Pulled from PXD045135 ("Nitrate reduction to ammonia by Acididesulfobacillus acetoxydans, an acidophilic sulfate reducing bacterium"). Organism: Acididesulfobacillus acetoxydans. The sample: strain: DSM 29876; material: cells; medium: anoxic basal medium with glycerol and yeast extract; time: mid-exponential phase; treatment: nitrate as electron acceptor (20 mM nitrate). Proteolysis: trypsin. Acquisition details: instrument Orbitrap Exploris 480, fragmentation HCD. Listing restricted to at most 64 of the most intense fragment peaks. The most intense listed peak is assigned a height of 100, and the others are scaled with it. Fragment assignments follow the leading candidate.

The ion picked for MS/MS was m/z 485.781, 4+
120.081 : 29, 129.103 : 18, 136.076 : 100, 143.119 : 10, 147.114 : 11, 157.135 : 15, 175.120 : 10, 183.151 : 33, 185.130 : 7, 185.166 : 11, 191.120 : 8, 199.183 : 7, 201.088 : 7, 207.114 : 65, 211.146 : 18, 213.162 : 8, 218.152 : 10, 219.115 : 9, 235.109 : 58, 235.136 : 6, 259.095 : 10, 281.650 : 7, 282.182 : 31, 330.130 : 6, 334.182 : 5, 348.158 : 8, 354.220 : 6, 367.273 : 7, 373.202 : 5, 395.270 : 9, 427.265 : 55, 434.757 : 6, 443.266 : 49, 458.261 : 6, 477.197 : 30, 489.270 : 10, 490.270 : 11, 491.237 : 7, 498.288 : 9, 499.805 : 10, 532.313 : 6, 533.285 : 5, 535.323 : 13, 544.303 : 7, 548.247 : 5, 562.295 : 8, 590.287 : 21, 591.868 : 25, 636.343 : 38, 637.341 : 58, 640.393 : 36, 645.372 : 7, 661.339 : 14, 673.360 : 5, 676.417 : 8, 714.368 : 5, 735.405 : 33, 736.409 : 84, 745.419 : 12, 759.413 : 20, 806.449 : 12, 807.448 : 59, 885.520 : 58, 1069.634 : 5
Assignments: 147.114 -> y1 +K | 218.152 -> y2 +A | 532.313 -> y5 +KGE | 885.520 -> y8 +PQK | 443.266 -> y8^2 | 499.805 -> y9^2 +I | 1069.634 -> y10 +A | 535.323 -> y10^2 | 591.868 -> y11^2 +L | 640.393 -> y12^2 +P | 427.265 -> y12^3 | 219.115 -> b2 +FA | 348.158 -> b3 +E | 477.197 -> b4 +E | 590.287 -> b5 +I | 129.103 -> y1-H2O | 434.757 -> y8-NH3^2 | 191.120 -> a2 | 282.182 -> internal IAP | 330.130 -> internal AEE | 395.270 -> internal IAPL | 120.081 -> imm. F
Ranking: {"FAEEIAPLAIPQKKGEAK": "99%"}
Chemical formula: C89H146N22O26; Cleavages seen: 12 of 17; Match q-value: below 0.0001; Protein match: Acetyl-CoA acetyltransferase (DEACI_1115, A0A8S0WEZ2); Protein positions: 195-212; Species: Acididesulfobacillus acetoxydans; Observed mass: 1939.095 Da
Likely also present: YAVFDQVK/2 at m/z 485.26, with 235.109 -> b2 | 489.270 -> y4 | 636.343 -> y5 | 735.405 -> y6 | 806.449 -> y7